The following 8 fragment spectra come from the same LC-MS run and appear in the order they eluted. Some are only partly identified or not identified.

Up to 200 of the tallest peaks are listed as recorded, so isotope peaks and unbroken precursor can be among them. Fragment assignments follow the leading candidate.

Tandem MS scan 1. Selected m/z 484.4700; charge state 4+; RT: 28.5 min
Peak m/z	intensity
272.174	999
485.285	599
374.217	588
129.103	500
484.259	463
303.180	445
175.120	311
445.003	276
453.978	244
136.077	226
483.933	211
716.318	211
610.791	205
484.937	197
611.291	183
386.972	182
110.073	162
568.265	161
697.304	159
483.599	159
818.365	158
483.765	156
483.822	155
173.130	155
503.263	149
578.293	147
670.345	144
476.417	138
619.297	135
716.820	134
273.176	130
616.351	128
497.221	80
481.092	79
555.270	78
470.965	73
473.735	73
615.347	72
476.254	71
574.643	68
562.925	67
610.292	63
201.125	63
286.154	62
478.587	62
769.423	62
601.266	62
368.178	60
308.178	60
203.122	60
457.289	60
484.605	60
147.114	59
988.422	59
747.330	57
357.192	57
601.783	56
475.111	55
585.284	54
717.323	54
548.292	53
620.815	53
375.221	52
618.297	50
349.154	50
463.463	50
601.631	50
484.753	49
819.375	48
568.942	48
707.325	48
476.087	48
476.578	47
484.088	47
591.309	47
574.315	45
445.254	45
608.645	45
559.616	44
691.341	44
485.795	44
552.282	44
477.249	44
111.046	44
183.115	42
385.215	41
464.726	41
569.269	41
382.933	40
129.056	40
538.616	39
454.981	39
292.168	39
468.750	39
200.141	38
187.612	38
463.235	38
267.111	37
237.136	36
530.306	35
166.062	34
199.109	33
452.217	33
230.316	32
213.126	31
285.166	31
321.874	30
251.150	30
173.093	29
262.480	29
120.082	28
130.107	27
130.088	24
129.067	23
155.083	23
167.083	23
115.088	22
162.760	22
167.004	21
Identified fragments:
175.120	y(1)
303.180	y(2)
374.217	y(3)
187.612	y(3)++
503.263	y(4)
618.297	y(5)
747.330	y(6)
818.365	y(7)
473.735	y(8)++
555.270	y(9)++
619.297	y(10)++
368.178	b(3)
497.221	b(4)
568.265	b(5)
697.304	b(6)
349.154	b(6)++
988.422	b(8)
716.318	b(12)++
285.166	y(2)-H2O
286.154	y(2)-NH3
357.192	y(3)-NH3
601.266	y(5)-NH3
464.726	y(8)-H2O++
610.292	y(10)-H2O++
610.791	y(10)-NH3++
585.284	b(10)-H2O++
203.122	a(2)
200.141	int(KA)
237.136	int(VH)
267.111	int(HE)
292.168	int(YK)
110.073	imm. H
136.077	imm. Y
375.221	y(3) M+1
569.269	b(5) M+1
611.291	y(10)-NH3++ M+1
716.820	b(12)++ M+1
717.323	b(12)++ M+2
819.375	y(7) M+1
Assignment: MVHEAEQYKAEDEAQR selected as M+1
How sure: probable
Chemical formula: C80H124N24O30S
Share of listed intensity explained: 37%
Backbone bonds with an ion: 13 of 15
Measured neutral mass: 1933.851 Da (M+1 peak)

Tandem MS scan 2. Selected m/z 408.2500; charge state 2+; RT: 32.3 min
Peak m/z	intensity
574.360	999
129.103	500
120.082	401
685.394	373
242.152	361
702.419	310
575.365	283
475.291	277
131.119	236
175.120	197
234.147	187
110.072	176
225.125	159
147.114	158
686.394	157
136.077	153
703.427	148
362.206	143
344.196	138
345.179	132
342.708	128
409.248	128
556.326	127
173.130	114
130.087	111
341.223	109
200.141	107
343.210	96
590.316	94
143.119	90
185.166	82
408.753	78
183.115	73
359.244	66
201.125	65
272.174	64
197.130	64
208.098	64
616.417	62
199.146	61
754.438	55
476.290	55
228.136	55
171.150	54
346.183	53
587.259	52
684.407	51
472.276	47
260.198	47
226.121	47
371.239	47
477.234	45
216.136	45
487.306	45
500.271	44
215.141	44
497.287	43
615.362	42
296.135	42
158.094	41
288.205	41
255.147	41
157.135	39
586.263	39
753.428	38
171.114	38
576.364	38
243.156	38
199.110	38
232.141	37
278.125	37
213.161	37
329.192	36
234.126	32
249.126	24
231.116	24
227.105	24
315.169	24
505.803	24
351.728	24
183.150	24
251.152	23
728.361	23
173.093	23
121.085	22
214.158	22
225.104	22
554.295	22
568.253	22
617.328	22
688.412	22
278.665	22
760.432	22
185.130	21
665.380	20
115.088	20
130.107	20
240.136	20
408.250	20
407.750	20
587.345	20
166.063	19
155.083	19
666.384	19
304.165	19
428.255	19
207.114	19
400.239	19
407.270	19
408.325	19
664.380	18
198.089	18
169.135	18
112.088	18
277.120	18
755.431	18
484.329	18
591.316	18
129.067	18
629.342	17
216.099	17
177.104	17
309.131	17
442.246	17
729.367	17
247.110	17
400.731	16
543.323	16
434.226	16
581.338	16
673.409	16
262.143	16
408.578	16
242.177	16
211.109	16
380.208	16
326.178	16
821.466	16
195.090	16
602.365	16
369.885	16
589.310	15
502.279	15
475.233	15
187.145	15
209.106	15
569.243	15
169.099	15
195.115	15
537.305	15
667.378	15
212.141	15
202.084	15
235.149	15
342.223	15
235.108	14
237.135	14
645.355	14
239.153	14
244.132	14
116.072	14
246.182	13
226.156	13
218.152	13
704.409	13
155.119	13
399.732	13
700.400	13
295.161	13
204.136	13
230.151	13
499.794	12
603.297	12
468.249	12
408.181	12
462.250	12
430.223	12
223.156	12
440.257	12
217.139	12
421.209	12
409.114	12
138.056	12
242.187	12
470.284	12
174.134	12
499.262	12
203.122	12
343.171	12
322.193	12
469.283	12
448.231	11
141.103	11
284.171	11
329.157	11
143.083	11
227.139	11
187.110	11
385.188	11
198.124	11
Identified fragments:
147.114	y(1)
234.147	y(2)
362.206	y(3)
475.291	y(4)
574.360	y(5)
702.419	y(6)
242.152	b(2)
341.223	b(3)
129.103	y(1)-H2O
130.087	y(1)-NH3
216.136	y(2)-H2O
344.196	y(3)-H2O
345.179	y(3)-NH3
684.407	y(6)-H2O
685.394	y(6)-NH3
342.708	y(6)-H2O++
225.125	b(2)-NH3
214.158	a(2)
185.166	int(VL-CO)
198.089	int(QS-H2O)
200.141	int(QV-CO)
213.161	int(VL)
216.099	int(QS)
228.136	int(QV)
428.255	int(VLQS)
469.283	int(QVLQ)
130.107	y(1)-H2O M+1
217.139	y(2)-H2O M+1
235.149	y(2) M+1
243.156	b(2) M+1
342.223	b(3) M+1
343.210	y(6)-H2O++ M+1
346.183	y(3)-NH3 M+1
476.290	y(4) M+1
575.365	y(5) M+1
576.364	y(5) M+2
686.394	y(6)-NH3 M+1
703.427	y(6) M+1
Assignment: IQVLQSK
How sure: probable
Chemical formula: C36H66N10O11
Mass error: -7.1 ppm
Share of listed intensity explained: 51%
Backbone bonds with an ion: 6 of 6
Measured neutral mass: 814.485 Da

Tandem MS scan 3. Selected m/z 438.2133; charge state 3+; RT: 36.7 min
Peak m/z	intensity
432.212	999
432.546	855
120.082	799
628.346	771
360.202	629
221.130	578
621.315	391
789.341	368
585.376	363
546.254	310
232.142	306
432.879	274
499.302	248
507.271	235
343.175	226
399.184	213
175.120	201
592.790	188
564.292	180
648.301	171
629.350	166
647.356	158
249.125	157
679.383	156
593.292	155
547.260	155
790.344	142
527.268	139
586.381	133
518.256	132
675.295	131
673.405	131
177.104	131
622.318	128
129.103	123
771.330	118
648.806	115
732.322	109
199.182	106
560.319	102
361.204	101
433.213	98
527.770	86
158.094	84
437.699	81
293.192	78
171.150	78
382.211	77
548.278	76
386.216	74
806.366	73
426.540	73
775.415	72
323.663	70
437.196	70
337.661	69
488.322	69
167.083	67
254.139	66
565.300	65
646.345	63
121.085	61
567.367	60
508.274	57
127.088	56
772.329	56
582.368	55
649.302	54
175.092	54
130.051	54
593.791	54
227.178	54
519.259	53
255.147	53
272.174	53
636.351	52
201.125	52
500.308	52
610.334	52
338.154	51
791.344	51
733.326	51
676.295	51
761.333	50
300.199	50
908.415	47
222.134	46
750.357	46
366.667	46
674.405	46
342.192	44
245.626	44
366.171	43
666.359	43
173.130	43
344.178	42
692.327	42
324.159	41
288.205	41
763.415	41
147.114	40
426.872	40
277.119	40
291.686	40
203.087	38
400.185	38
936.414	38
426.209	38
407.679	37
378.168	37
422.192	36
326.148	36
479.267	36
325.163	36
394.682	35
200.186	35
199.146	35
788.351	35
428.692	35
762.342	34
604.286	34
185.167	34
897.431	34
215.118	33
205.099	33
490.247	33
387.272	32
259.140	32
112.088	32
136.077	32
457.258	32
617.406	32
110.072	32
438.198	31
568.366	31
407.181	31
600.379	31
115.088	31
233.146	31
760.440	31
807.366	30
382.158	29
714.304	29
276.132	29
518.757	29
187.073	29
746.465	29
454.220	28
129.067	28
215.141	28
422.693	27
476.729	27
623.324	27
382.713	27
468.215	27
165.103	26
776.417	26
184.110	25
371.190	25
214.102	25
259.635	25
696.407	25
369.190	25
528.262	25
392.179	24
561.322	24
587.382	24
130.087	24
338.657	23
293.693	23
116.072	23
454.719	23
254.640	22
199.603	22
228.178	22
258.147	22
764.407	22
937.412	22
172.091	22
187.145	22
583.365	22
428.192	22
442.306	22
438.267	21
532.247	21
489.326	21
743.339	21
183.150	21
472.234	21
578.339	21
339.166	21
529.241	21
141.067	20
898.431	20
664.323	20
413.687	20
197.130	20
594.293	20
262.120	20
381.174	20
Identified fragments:
175.120	y(1)
232.142	y(2)
360.202	y(3)
507.271	y(4)
254.139	y(4)++
564.292	y(5)
621.315	y(6)
750.357	y(7)
897.431	y(8)
527.268	y(9)++
592.790	y(10)++
692.327	b(5)
806.366	b(7)
158.094	y(1)-NH3
215.118	y(2)-NH3
342.192	y(3)-H2O
343.175	y(3)-NH3
172.091	y(3)-NH3++
490.247	y(4)-NH3
245.626	y(4)-NH3++
604.286	y(6)-NH3
399.184	b(3)-NH3
199.603	b(3)-H2O++
546.254	b(4)-NH3
675.295	b(5)-NH3
337.661	b(5)-H2O++
338.154	b(5)-NH3++
732.322	b(6)-NH3
366.171	b(6)-H2O++
366.667	b(6)-NH3++
788.351	b(7)-H2O
789.341	b(7)-NH3
394.682	b(7)-H2O++
936.414	b(8)-NH3
468.215	b(8)-H2O++
532.247	b(9)-H2O++
432.212	precursor-H2O+++
177.104	int(GF-CO)
187.073	int(EG)
205.099	int(GF)
249.125	int(FE-CO)
262.120	int(GGF)
277.119	int(FE)
112.088	imm. R-NH3
120.082	imm. F
121.085	imm. F M+1
233.146	y(2) M+1
254.640	y(4)++ M+1
338.657	b(5)-NH3++ M+1
344.178	y(3)-NH3 M+1
361.204	y(3) M+1
400.185	b(3)-NH3 M+1
432.546	precursor-H2O+++ M+1
432.879	precursor-H2O+++ M+2
433.213	precursor-H2O+++ M+3
508.274	y(4) M+1
527.770	y(9)++ M+1
547.260	b(4)-NH3 M+1
565.300	y(5) M+1
593.292	y(10)++ M+1
593.791	y(10)++ M+2
594.293	y(10)++ M+3
622.318	y(6) M+1
623.324	y(6) M+2
676.295	b(5)-NH3 M+1
733.326	b(6)-NH3 M+1
790.344	b(7)-NH3 M+1
791.344	b(7)-NH3 M+2
807.366	b(7) M+1
898.431	y(8) M+1
937.412	b(8)-NH3 M+1
Assignment: QMRFEGGFQGR
How sure: secure
Chemical formula: C56H85N19O16S
Mass error: +2.9 ppm
Share of listed intensity explained: 55%
Backbone bonds with an ion: 10 of 10
Measured neutral mass: 1311.618 Da

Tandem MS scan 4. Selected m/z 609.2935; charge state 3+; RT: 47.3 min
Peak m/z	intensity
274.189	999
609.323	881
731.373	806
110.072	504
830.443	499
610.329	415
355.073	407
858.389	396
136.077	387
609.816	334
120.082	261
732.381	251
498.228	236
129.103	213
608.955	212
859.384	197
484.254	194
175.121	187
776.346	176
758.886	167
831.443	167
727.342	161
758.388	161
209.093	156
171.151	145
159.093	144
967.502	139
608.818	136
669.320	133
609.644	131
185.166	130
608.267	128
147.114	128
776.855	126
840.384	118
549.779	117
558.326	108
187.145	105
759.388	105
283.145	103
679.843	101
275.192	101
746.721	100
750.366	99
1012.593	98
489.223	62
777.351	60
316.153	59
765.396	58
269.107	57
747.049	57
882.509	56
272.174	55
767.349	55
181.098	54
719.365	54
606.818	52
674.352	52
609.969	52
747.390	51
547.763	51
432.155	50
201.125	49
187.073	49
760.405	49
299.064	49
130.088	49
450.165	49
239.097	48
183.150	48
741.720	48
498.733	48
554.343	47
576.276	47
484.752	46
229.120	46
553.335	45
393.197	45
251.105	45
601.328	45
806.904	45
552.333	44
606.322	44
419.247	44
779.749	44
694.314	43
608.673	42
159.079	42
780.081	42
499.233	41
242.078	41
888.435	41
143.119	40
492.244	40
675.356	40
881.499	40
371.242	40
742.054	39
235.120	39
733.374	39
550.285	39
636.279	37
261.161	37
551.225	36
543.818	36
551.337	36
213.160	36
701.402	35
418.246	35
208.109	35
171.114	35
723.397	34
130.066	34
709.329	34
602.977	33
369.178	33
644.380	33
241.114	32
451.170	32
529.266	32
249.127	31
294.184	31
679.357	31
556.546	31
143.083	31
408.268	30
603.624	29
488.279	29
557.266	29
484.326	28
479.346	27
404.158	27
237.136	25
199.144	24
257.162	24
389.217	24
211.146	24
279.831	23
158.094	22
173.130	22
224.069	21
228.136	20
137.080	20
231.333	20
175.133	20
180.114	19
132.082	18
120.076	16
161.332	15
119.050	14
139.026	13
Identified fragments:
175.121	y(1)
274.189	y(2)
389.217	y(3)
674.352	y(6)
731.373	y(7)
830.443	y(8)
967.502	y(9)
484.254	y(9)++
549.779	y(10)++
606.322	y(11)++
209.093	b(2)
158.094	y(1)-NH3
257.162	y(2)-NH3
450.165	b(5)-H2O
181.098	a(2)
603.624	precursor-NH3+++
529.266	int(FLMH)
110.072	imm. H
120.082	imm. F
275.192	y(2) M+1
484.752	y(9)++ M+1
550.285	y(10)++ M+1
675.356	y(6) M+1
732.381	y(7) M+1
831.443	y(8) M+1
Assignment: [Gln->pyro-Glu]-QPDGSFLMHVGGEVDVR
How sure: secure
Chemical formula: C79H120N22O26S
Mass error: +6.7 ppm
Share of listed intensity explained: 32%
Backbone bonds with an ion: 10 of 16
Measured neutral mass: 1824.859 Da

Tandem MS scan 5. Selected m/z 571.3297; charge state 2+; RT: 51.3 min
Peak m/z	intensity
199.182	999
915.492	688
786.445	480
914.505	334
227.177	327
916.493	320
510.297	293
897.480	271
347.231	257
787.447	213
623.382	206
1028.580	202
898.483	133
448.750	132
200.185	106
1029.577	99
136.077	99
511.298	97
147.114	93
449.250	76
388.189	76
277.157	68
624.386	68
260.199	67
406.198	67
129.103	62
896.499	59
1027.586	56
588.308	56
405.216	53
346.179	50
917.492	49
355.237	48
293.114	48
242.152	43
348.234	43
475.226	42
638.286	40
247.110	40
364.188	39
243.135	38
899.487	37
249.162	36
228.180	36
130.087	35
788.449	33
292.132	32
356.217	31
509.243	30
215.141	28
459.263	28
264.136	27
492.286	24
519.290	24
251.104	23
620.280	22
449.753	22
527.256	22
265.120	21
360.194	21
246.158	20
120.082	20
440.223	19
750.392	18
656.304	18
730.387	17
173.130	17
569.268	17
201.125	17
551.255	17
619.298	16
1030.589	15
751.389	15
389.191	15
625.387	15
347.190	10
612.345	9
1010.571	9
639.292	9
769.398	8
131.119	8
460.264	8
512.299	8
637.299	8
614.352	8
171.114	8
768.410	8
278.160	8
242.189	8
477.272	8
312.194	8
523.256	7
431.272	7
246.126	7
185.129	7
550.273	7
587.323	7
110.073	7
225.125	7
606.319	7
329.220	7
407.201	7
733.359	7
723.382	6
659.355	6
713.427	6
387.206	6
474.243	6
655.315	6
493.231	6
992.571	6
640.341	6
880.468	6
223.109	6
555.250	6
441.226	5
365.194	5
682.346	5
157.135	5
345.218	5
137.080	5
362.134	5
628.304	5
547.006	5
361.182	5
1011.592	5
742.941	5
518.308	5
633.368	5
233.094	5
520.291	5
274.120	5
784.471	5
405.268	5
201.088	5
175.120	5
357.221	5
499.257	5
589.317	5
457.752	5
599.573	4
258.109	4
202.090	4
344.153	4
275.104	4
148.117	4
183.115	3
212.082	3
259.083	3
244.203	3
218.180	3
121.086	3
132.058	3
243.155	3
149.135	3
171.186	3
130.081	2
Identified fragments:
147.114	y(1)
260.199	y(2)
347.231	y(3)
510.297	y(4)
623.382	y(5)
312.194	y(5)++
786.445	y(6)
915.492	y(7)
1028.580	y(8)
227.177	b(2)
356.217	b(3)
519.290	b(4)
129.103	y(1)-H2O
130.087	y(1)-NH3
242.189	y(2)-H2O
329.220	y(3)-H2O
492.286	y(4)-H2O
897.480	y(7)-H2O
1010.571	y(8)-H2O
199.182	a(2)
173.130	int(SL-CO)
183.115	int(SL-H2O)
201.125	int(SL)
215.141	int(LQ[Deamidated]-CO)
223.109	int(YS-CO)
233.094	int(YS-H2O)
243.135	int(LQ[Deamidated])
249.162	int(YL-CO)
251.104	int(YS)
265.120	int(Q[Deamidated]Y-CO)
277.157	int(YL)
293.114	int(Q[Deamidated]Y)
346.179	int(LYS-H2O)
364.188	int(LYS)
406.198	int(LQ[Deamidated]Y)
440.223	int(YLY)
477.272	int(LYSL)
527.256	int(YLYS)
569.268	int(Q[Deamidated]YLY)
136.077	imm. Y
137.080	imm. Y M+1
148.117	y(1) M+1
200.185	a(2) M+1
228.180	b(2) M+1
278.160	int(YL) M+1
348.234	y(3) M+1
357.221	b(3) M+1
365.194	int(LYS) M+1
407.201	int(LQ[Deamidated]Y) M+1
441.226	int(YLY) M+1
511.298	y(4) M+1
512.299	y(4) M+2
520.291	b(4) M+1
624.386	y(5) M+1
625.387	y(5) M+2
787.447	y(6) M+1
788.449	y(6) M+2
898.483	y(7)-H2O M+1
899.487	y(7)-H2O M+2
916.493	y(7) M+1
917.492	y(7) M+2
1029.577	y(8) M+1
1030.589	y(8) M+2
Assignment: LLQ[Deamidated]YLYSLK
How sure: favoured
Could also be: LLQYLYSLK selected as M+1, outside chance
Deamidation and a 13C precursor both add about 1 Da.
Measured neutral mass: 1140.645 Da

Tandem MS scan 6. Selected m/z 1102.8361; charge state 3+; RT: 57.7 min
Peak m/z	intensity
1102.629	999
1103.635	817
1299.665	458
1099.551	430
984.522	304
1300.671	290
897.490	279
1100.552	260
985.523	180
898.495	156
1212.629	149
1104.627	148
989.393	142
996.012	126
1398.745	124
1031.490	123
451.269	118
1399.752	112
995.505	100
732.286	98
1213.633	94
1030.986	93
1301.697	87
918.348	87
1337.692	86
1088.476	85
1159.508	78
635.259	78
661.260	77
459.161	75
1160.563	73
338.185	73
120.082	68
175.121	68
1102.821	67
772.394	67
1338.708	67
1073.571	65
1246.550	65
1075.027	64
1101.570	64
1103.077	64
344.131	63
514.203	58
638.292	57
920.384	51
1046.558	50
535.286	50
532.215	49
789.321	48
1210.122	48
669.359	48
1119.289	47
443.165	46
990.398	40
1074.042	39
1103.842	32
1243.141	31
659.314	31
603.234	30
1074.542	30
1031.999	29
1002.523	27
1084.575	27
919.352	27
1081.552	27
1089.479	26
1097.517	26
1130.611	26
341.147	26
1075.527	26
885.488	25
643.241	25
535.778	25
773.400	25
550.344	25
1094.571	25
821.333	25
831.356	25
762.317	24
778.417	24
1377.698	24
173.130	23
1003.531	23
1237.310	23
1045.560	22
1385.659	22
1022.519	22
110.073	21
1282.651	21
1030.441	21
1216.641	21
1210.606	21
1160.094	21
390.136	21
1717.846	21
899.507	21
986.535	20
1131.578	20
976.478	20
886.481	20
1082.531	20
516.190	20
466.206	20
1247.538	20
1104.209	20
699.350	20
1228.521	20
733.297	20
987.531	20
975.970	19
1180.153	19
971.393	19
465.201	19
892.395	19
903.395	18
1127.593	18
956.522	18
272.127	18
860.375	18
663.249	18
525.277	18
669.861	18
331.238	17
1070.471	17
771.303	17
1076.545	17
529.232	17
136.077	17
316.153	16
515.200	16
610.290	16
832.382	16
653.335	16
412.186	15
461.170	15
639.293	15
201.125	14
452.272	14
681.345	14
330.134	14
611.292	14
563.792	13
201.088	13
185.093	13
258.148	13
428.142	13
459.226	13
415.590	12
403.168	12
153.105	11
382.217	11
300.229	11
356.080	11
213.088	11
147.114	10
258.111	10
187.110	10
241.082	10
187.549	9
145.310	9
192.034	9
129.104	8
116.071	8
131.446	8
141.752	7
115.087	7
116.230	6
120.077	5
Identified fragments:
175.121	y(1)
338.185	y(2)
451.269	y(3)
550.344	y(4)
897.490	y(7)
984.522	y(8)
1099.551	y(9)
1212.629	y(10)
1299.665	y(11)
1398.745	y(12)
1717.846	y(15)
1030.986	y(18)++
390.136	b(3)
461.170	b(4)
532.215	b(5)
661.260	b(6)
732.286	b(7)
789.321	b(8)
918.348	b(9)
989.393	b(10)
1088.476	b(11)
1159.508	b(12)
1246.550	b(13)
1081.552	y(9)-H2O
1082.531	y(9)-NH3
1282.651	y(11)-NH3
241.082	b(2)-H2O
443.165	b(4)-H2O
514.203	b(5)-H2O
643.241	b(6)-H2O
771.303	b(8)-H2O
971.393	b(10)-H2O
1070.471	b(11)-H2O
1228.521	b(13)-H2O
173.130	int(SL-CO)
185.093	int(SP)
187.110	int(VS)
201.088	int(AE)
201.125	int(SL)
258.111	int(EAG)
258.148	int(VAS)
272.127	int(AAE)
316.153	int(SLD)
344.131	int(PMD)
403.168	int(EMAA)
459.161	int(PMDD)
663.249	int(PMDDGF)
120.082	imm. F
136.077	imm. Y
452.272	y(3) M+1
898.495	y(7) M+1
899.507	y(7) M+2
919.352	b(9) M+1
985.523	y(8) M+1
990.398	b(10) M+1
1031.490	y(18)++ M+1
1031.999	y(18)++ M+2
1089.479	b(11) M+1
1100.552	y(9) M+1
1213.633	y(10) M+1
1300.671	y(11) M+1
1399.752	y(12) M+1
Assignment: EEMAAEAGEAVASPMDDGFVSLDSPSYVLYR
How sure: secure
Chemical formula: C143H216N34O52S2
Mass error: +3.6 ppm
Share of listed intensity explained: 50%
Backbone bonds with an ion: 22 of 30
Measured neutral mass: 3305.486 Da

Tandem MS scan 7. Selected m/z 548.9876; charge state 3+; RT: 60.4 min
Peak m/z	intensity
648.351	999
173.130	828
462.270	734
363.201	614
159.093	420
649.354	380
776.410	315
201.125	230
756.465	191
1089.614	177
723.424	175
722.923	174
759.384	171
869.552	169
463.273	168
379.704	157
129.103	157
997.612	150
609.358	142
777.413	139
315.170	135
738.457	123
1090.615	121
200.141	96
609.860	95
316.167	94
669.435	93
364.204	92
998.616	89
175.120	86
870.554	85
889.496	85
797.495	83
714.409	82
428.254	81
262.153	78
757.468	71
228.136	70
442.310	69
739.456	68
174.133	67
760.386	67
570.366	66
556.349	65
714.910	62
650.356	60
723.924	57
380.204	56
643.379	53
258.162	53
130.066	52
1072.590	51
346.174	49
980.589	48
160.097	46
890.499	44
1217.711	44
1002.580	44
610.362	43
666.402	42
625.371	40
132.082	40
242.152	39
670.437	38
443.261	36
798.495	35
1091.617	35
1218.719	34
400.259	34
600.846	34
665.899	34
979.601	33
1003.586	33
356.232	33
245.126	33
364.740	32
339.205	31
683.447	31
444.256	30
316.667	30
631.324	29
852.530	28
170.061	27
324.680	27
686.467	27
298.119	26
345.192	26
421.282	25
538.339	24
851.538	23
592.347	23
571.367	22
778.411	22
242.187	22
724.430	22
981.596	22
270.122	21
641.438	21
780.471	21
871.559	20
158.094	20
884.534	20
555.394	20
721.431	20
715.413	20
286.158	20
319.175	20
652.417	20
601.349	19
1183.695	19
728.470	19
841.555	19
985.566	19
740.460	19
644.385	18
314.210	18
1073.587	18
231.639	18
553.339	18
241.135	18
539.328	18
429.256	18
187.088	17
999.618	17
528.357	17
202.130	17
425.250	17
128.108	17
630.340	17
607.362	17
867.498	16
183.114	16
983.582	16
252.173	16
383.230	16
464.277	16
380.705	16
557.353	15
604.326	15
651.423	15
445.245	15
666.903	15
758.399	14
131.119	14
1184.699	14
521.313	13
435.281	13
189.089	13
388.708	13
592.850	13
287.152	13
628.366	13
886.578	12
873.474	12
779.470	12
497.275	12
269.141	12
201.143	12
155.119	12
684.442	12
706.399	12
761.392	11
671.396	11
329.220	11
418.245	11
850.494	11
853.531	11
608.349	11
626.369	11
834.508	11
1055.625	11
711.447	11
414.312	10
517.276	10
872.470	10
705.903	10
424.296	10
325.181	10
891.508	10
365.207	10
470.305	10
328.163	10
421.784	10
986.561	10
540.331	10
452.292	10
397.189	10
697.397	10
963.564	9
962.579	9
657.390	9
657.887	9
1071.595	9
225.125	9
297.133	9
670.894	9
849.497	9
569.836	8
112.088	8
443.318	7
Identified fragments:
175.120	y(1)
262.153	y(2)
363.201	y(3)
462.270	y(4)
231.639	y(4)++
648.351	y(5)
324.680	y(5)++
776.410	y(6)
388.708	y(6)++
889.496	y(7)
1002.580	y(8)
1089.614	y(9)
1217.711	y(10)
609.358	y(10)++
665.899	y(11)++
722.923	y(12)++
779.470	y(13)++
201.125	b(2)
315.170	b(3)
428.254	b(4)
556.349	b(5)
643.379	b(6)
756.465	b(7)
869.552	b(8)
435.281	b(8)++
997.612	b(9)
1183.695	b(10)
592.347	b(10)++
158.094	y(1)-NH3
245.126	y(2)-NH3
345.192	y(3)-H2O
346.174	y(3)-NH3
444.256	y(4)-H2O
630.340	y(5)-H2O
631.324	y(5)-NH3
316.167	y(5)-NH3++
758.399	y(6)-H2O
759.384	y(6)-NH3
379.704	y(6)-H2O++
872.470	y(7)-NH3
1071.595	y(9)-H2O
1072.590	y(9)-NH3
600.846	y(10)-NH3++
657.390	y(11)-NH3++
714.409	y(12)-NH3++
183.114	b(2)-H2O
538.339	b(5)-H2O
539.328	b(5)-NH3
625.371	b(6)-H2O
738.457	b(7)-H2O
851.538	b(8)-H2O
852.530	b(8)-NH3
979.601	b(9)-H2O
980.589	b(9)-NH3
173.130	a(2)
400.259	a(4)
528.357	a(5)
728.470	a(7)
841.555	a(8)
189.089	int(TS)
200.141	int(LN-CO)
228.136	int(LN)
242.152	int(LQ)
242.187	int(LK)
258.162	int(WV-CO)
286.158	int(WV)
314.210	int(SLL)
329.220	int(LKS)
356.232	int(NLK)
443.261	int(NLKS)
112.088	imm. R-NH3
159.093	imm. W
160.097	imm. W M+1
174.133	a(2) M+1
201.143	int(LN-CO) M+1
202.130	b(2) M+1
316.667	y(5)-NH3++ M+1
325.181	y(5)++ M+1
364.204	y(3) M+1
365.207	y(3) M+2
380.204	y(6)-H2O++ M+1
380.705	y(6)-H2O++ M+2
429.256	b(4) M+1
463.273	y(4) M+1
464.277	y(4) M+2
540.331	b(5)-NH3 M+1
557.353	b(5) M+1
592.850	b(10)++ M+1
601.349	y(10)-NH3++ M+1
609.860	y(10)++ M+1
610.362	y(10)++ M+2
626.369	b(6)-H2O M+1
644.385	b(6) M+1
649.354	y(5) M+1
650.356	y(5) M+2
657.887	y(11)-NH3++ M+1
666.402	y(11)++ M+1
666.903	y(11)++ M+2
714.910	y(12)-NH3++ M+1
715.413	y(12)-NH3++ M+2
723.424	y(12)++ M+1
723.924	y(12)++ M+2
724.430	y(12)++ M+3
739.456	b(7)-H2O M+1
740.460	b(7)-H2O M+2
757.468	b(7) M+1
760.386	y(6)-NH3 M+1
761.392	y(6)-NH3 M+2
777.413	y(6) M+1
778.411	y(6) M+2
853.531	b(8)-NH3 M+1
870.554	b(8) M+1
871.559	b(8) M+2
890.499	y(7) M+1
891.508	y(7) M+2
981.596	b(9)-NH3 M+1
998.616	b(9) M+1
999.618	b(9) M+2
1003.586	y(8) M+1
1073.587	y(9)-NH3 M+1
1090.615	y(9) M+1
1091.617	y(9) M+2
1184.699	b(10) M+1
1218.719	y(10) M+1
Assignment: SLNLKSLLQWVTSR
How sure: secure
Chemical formula: C74H125N21O21
Mass error: +3.1 ppm
Share of listed intensity explained: 86%
Backbone bonds with an ion: 13 of 13
Measured neutral mass: 1643.941 Da

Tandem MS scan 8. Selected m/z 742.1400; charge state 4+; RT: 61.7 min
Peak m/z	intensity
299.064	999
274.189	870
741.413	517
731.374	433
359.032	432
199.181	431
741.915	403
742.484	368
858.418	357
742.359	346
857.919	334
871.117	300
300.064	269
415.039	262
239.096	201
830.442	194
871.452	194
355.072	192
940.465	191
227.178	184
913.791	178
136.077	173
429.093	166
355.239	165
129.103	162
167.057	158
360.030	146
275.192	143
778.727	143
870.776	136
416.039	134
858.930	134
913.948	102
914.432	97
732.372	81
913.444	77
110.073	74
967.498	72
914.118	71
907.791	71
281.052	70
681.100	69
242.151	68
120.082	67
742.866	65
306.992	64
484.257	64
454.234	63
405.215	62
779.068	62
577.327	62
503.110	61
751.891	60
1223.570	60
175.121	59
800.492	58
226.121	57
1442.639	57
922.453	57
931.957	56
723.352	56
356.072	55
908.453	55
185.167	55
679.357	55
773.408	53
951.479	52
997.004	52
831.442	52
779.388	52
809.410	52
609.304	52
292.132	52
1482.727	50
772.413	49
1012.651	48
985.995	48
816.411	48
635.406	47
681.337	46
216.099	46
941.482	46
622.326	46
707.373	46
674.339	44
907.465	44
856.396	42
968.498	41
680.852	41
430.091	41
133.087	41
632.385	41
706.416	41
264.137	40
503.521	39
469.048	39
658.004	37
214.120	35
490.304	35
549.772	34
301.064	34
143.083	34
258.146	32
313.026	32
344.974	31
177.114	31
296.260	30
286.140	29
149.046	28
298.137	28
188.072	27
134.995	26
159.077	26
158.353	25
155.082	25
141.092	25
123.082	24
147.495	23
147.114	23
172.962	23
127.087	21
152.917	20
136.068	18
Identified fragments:
175.121	y(1)
274.189	y(2)
674.339	y(6)
731.374	y(7)
830.442	y(8)
967.498	y(9)
484.257	y(9)++
549.772	y(10)++
723.352	y(13)++
857.919	y(16)++
985.995	y(18)++
778.727	y(21)+++
816.411	y(22)+++
870.776	y(23)+++
913.444	y(24)+++
227.178	b(2)
355.239	b(3)
751.891	b(13)-NH3++
199.181	a(2)
214.120	int(VGG)
286.140	int(GEV)
292.132	int(GSF)
405.215	int(LQY)
110.073	imm. H
120.082	imm. F
136.077	imm. Y
275.192	y(2) M+1
732.372	y(7) M+1
779.068	y(21)+++ M+1
831.442	y(8) M+1
858.418	y(16)++ M+1
871.117	y(23)+++ M+1
871.452	y(23)+++ M+2
968.498	y(9) M+1
Assignment: LLQYLYSLKQPDGSFLMHVGGEVDVR selected as M+1
How sure: probable
Chemical formula: C135H210N34O39S
Share of listed intensity explained: 38%
Backbone bonds with an ion: 14 of 25
Measured neutral mass: 2964.531 Da (M+1 peak)

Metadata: Material from Homo sapiens was analysed. Protein cleavage by trypsin. Fragmentation was carried out by HCD.